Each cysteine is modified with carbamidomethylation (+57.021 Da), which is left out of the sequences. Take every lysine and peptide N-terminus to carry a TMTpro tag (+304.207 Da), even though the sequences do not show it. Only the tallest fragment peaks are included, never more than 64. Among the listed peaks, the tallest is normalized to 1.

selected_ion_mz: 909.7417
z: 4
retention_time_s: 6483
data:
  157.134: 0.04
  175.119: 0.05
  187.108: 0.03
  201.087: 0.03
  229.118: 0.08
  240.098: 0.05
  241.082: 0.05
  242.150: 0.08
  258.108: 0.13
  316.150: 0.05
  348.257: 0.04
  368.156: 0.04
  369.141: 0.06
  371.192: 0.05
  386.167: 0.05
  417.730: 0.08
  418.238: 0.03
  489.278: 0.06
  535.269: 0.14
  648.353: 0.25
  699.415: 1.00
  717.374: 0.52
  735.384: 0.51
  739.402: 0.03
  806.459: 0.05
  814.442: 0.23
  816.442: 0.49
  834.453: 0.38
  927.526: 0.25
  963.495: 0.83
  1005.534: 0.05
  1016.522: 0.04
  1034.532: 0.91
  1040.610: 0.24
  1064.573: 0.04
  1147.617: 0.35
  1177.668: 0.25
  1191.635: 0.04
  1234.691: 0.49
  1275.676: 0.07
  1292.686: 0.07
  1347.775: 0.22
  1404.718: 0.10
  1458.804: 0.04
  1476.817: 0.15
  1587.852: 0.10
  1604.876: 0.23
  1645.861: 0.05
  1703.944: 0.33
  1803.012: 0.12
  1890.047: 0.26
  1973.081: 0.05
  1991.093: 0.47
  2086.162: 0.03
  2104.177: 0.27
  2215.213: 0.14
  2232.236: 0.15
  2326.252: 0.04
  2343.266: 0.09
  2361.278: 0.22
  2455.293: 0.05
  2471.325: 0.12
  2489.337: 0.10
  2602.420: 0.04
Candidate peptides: {"DDISVEALQEQLTSVVQEIGHLIDPIATAAR": "99%"}
Modified residues: only the fixed ones | Chemical formula: C152[13C]7H264N40[15N]2O54 | Calculated monoisotopic mass: 3634.9379 Da | Bond coverage: 26 of 30 | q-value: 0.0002 | Precursor neutral mass: 3634.938 Da | Order not shown by the fragments: D1-D2, P25-I26, T28-A30
Fragment annotation: 175.119 = y1, 187.108 = internal SV, 201.087 = internal EA, 229.118 = internal DI, 240.098 = internal QE-H2O, 242.150 = internal LQ, 258.108 = internal QE, 316.150 = internal DIS, 368.156 = internal QEQ-H2O, 371.192 = internal LQE, 386.167 = internal QEQ, 418.238 = y4, 489.278 = y5, 535.269 = b2, 648.353 = b3, 699.415 = y7, 717.374 = b4-H2O, 735.384 = b4, 806.459 = a5, 814.442 = y8, 816.442 = b5-H2O, 834.453 = b5, 927.526 = y9, 963.495 = b6, 1016.522 = b7-H2O, 1034.532 = b7, 1040.610 = y10, 1147.617 = b8, 1177.668 = y11, 1234.691 = y12, 1275.676 = b9, 1347.775 = y13, 1404.718 = b10, 1458.804 = y14-H2O, 1476.817 = y14, 1587.852 = y15-NH3, 1604.876 = y15, 1645.861 = b12, 1703.944 = y16, 1803.012 = y17, 1890.047 = y18, 1973.081 = y19-H2O, 1991.093 = y19, 2086.162 = y20-H2O, 2104.177 = y20, 2215.213 = y21-NH3, 2232.236 = y21, 2343.266 = y22-H2O, 2361.278 = y22, 2471.325 = y23-H2O, 2489.337 = y23, 2602.420 = y24

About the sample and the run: Species: Rattus norvegicus. Sample details: material: hippocampus; time: young adult (8 weeks old at start); tmt mix: ethanol gavage and water gavage rats; fraction: 11. Proteins were digested with trypsin. The instrument used was Q Exactive HF.